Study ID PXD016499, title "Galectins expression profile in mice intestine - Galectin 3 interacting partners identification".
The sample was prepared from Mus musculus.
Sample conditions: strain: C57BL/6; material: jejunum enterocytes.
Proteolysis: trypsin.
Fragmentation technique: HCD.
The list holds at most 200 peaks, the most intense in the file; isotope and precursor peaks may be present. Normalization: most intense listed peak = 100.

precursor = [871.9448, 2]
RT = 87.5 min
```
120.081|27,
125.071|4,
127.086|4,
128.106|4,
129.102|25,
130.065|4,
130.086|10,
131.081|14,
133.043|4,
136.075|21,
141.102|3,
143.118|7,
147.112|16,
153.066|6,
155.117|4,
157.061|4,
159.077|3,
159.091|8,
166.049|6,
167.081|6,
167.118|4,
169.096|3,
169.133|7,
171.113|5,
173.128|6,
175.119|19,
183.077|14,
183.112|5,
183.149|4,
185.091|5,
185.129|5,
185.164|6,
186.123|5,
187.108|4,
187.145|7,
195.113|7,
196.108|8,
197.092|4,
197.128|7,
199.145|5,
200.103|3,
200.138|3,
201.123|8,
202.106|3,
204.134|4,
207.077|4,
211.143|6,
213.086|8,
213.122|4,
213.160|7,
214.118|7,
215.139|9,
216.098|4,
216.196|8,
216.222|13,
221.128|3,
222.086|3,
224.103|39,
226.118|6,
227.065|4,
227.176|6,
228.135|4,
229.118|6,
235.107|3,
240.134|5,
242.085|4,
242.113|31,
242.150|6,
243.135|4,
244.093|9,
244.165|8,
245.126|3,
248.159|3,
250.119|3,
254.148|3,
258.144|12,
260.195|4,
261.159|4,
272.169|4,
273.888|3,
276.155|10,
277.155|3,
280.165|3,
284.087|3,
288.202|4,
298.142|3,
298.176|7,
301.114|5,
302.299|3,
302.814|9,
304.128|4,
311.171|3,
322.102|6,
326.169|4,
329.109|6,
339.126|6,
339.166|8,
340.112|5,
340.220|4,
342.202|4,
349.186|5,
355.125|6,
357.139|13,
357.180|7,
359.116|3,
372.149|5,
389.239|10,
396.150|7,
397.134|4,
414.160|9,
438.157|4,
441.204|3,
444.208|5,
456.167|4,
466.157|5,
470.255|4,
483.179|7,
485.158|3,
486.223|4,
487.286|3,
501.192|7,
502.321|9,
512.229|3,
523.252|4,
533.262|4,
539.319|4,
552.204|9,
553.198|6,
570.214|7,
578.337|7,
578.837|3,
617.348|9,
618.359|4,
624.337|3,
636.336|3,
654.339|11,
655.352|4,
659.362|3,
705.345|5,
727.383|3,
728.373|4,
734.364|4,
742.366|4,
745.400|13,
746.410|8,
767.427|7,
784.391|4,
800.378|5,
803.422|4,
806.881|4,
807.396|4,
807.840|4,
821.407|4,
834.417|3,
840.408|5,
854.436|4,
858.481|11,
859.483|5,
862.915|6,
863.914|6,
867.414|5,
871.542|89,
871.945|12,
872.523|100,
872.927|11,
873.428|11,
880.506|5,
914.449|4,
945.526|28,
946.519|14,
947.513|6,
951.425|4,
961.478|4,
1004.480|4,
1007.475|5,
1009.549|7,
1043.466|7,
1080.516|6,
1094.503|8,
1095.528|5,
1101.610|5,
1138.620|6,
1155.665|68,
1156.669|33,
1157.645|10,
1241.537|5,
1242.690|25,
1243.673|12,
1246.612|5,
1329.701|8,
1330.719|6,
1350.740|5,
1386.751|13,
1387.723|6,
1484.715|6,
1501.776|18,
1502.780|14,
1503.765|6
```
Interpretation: (ac)-AQDGSSPLSLQDLIEK (moderate)
Assigned peaks: 147.112 y1, 276.155 y2, 389.239 y3, 502.321 y4, 617.348 y5, 745.400 y6, 858.481 y7, 945.526 y8, 1155.665 y10, 578.337 y10^2+, 1242.690 y11, 1386.751 y13, 1501.776 y14, 242.113 b2, 357.139 b3, 414.160 b4, 501.192 b5, 129.102 y1-18, 130.086 y1-17, 258.144 y2-18, 728.373 y6-17, 1138.620 y10-17, 224.103 b2-18, 339.126 b3-18, 340.112 b3-17, 396.150 b4-18, 397.134 b4-17, 483.179 b5-18, 570.214 b6-18, 214.118 a2, 871.945 parent^2+, 167.081 int SP-18, 173.128 int LS-28, 183.112 int LS-18, 183.149 int PL-28, 185.091 int SP, 201.123 int LS, 211.143 int PL, 215.139 int IE-28, 216.098 int QD-28, 227.176 int LI, 229.118 int DL, 242.150 int LQ, 243.135 int IE, 244.093 int QD, 280.165 int SPL-18, 298.176 int SPL, 301.114 int QDG, 342.202 int DLI, 444.208 int SLQD, 539.319 int PLSLQ, 578.837 y10^2+ M+1, 859.483 y7 M+1, 1156.669 y10 M+1, 1502.780 y14 M+1